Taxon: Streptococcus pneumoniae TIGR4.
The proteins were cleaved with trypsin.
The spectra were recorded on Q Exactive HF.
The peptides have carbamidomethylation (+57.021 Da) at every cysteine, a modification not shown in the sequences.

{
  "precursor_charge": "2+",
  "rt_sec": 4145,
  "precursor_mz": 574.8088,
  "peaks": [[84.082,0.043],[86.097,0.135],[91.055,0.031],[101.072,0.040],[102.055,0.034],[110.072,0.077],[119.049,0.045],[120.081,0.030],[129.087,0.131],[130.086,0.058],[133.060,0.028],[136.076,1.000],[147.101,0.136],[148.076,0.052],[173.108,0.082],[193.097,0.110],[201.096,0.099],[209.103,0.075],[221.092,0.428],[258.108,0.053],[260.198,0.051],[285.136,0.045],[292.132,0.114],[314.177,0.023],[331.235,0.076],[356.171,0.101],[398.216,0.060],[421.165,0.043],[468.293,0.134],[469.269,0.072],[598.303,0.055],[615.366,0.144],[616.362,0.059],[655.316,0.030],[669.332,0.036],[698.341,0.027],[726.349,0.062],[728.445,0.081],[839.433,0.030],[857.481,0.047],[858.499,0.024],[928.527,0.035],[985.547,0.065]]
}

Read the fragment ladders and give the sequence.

Precursor m/z 574.8088 at 2+ works out to 1147.603 Da neutral mass.

Reading from the C-terminal end, the y series starts at water plus a proton (19.018):
y2 260.198: +241.180 = a gap that could be K + L/I
y3 331.235: +71.037 = A
y4 468.293: +137.058 = H
y5 615.366: +147.073 = F
y6 728.445: +113.079 = L/I
y7 857.481: +129.036 = E
y8 928.527: +71.046 = A
y9 985.547: +57.020 = G
End of the y ladder to MH+: 163.06 = Y

b series, reading in from the N-terminus, initial value a proton (1.007):
b2 221.092: +220.085 = a gap that could be G + Y
b3 292.132: +71.040 = A
b4 421.165: +129.033 = E

From these steps alone: YGAELFHA{241.180}. Read L as L or I.

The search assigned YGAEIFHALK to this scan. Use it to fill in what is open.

Gap 241.180 -> LK (241.179)
Total: 1147.603 Da calculated, 1147.603 Da from the precursor.

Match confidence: confident
Annotated peaks: 136.076 is imm. Y, 221.092 is b2, 615.366 is y5, 86.097 is imm. L/I, 468.293 is y4, 292.132 is b3, 193.097 is a2, 356.171 is int(FHA), 728.445 is y6, 110.072 is imm. H, 331.235 is y3, 209.103 is int(HA), 985.547 is y9, 398.216 is int(IFH), 130.086 is y1-NH3, 258.108 is int(GAE), 260.198 is y2, 857.481 is y7, 285.136 is int(FH), 421.165 is b4, 84.082 is imm. K-NH3, 928.527 is y8, 102.055 is imm. E, 120.081 is imm. F